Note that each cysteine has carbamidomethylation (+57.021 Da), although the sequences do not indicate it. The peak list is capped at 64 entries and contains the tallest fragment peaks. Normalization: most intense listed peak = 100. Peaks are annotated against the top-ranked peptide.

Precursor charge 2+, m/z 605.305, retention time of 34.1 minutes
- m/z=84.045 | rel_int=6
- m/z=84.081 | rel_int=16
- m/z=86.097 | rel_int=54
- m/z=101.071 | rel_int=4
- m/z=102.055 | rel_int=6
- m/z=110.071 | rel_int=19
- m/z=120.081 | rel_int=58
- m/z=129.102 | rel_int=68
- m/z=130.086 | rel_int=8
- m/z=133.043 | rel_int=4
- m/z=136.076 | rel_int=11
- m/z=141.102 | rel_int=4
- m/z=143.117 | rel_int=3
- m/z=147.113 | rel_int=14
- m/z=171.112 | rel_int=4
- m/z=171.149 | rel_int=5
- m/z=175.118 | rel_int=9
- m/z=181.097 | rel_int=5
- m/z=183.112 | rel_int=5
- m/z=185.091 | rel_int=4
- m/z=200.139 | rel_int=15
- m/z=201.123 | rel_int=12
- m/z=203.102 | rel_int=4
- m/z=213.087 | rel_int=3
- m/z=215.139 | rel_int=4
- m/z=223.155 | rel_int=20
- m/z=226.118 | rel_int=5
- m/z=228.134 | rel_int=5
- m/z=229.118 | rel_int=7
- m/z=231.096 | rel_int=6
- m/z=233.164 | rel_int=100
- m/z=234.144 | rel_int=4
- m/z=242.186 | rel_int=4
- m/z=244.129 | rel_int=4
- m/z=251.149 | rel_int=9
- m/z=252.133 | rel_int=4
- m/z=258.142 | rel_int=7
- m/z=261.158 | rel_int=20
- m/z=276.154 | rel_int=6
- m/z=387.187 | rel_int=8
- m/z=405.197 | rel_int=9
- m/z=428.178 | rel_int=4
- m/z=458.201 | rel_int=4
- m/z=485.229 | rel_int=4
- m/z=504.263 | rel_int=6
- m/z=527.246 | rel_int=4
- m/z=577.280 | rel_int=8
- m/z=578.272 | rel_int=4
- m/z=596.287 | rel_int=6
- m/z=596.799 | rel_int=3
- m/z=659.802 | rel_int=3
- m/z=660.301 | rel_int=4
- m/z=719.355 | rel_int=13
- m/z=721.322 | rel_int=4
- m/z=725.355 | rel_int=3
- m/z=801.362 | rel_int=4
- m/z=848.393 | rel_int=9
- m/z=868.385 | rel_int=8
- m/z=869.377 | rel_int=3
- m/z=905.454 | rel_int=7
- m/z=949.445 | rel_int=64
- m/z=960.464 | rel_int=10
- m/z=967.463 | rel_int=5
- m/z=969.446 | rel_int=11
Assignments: y1 +K at 147.113; y2 +E at 276.154; y3 +E at 405.197; y4 +V at 504.263; y6 +NT at 719.355; y7 +E at 848.393; y8 +T at 949.445; b2 +FI at 261.158; y1-18 at 129.102; y1-17 at 130.086; y2-18 at 258.142; y3-18 at 387.187; a2 at 233.164; internal TV-18 at 183.112; internal TV at 201.123; internal TE-28 at 203.102; internal TE-18 at 213.087; internal IT at 215.139; internal VE at 229.118; internal TE at 231.096; immonium E-18 at 84.045; immonium K-17 at 84.081; immonium L/I at 86.097; immonium E at 102.055; immonium F at 120.081
Putative peptide: FITENTVEEK (very high)
Modified residues: none | Elemental formula: C53H84N12O20 | Calculated mass: 1208.5925 Da | Bond coverage: 7 of 9 | From protein: Chromatin-remodeling complex ATPase chain Iswi (A0A7M7T655) | Residues: 573-582

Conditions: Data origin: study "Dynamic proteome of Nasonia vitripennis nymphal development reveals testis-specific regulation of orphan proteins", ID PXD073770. Biological source: Nasonia vitripennis. The peptides result from digestion with trypsin. Analysis was carried out on Q Exactive HF.